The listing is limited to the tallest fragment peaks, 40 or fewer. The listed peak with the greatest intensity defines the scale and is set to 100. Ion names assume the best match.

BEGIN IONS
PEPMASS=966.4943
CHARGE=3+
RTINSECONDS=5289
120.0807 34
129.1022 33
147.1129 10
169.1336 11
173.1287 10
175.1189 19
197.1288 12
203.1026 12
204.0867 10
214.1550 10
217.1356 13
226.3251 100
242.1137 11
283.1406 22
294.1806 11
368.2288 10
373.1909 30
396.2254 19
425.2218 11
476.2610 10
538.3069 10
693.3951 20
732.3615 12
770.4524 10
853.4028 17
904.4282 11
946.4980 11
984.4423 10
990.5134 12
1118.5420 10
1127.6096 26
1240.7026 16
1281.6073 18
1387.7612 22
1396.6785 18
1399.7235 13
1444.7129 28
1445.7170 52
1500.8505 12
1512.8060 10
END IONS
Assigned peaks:
203.1026  y2 +SP
1396.6785  y13
283.1406  b3 +GPQ
396.2254  b4 +L
693.3951  b7 +PTV
242.1137  y3-H2O
984.4423  y9-H2O
1281.6073  y12-H2O
946.4980  b10-H2O
368.2288  a4
Best hit: GPQLPTVSPSPPVMIPTVPHAEYIEGSP [60%]
Neutral mass: 2896.461 Da

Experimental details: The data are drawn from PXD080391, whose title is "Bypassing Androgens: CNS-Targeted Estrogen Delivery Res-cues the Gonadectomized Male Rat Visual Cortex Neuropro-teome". organism=Rattus norvegicus. Experimental condition: strain: Brown Norway; material: visual cortex; treatment: orchiectomy. Cleavage enzyme: trypsin. MS/MS acquired on Orbitrap Exploris 480.